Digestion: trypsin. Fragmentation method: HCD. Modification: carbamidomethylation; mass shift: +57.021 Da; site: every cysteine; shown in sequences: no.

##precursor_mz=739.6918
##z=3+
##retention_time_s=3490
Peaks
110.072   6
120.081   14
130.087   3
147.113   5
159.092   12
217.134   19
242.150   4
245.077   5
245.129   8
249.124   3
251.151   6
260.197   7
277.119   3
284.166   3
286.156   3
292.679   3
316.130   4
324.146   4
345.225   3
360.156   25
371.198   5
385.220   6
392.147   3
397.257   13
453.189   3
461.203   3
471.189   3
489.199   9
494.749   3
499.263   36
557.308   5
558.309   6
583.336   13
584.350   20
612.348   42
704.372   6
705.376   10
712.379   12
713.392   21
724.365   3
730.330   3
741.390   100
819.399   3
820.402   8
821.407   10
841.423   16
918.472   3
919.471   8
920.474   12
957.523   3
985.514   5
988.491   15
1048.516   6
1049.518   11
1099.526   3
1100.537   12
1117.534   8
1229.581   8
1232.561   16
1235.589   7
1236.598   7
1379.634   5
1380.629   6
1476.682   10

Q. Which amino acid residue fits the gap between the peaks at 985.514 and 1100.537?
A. Measured gap 115.023 versus residue mass 115.027: a match to aspartate (D).

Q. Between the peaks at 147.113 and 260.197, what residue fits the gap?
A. The step is 113.084; leucine or isoleucine (L/I) has residue mass 113.084 and matches it.

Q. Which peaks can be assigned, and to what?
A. 147.113 y1, 260.197 y2, 397.257 y3, 583.336 y4, 712.379 y5, 841.423 y6, 988.491 y7, 494.749 y7 2+, 1117.534 y8, 1232.561 y9, 1379.634 y10, 1476.682 y11, 385.220 b3, 499.263 b4, 612.348 b5, 741.390 b6, 371.198 b6 2+, 985.514 b8, 1100.537 b9, 1229.581 b10, 130.087 y1-NH3, 1099.526 y8-H2O, 730.330 y11-NH3 2+, 724.365 b6-NH3, 584.350 a5, 713.392 a6, 957.523 a8, 217.134 PF-CO internal, 245.077 DE internal, 245.129 PF internal, 249.124 EF-CO internal, 251.151 HL internal, 277.119 EF internal, 316.130 EW internal, 324.146 WH internal, 360.156 PFD internal, 392.147 FDE internal, 453.189 EWH internal, 489.199 EPFD internal, 110.072 immonium H, 120.081 immonium F, 159.092 immonium W, 1380.629 y10 isotope

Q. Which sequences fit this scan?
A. RVENIEPFDEFEEWHLK
P(correct): 99%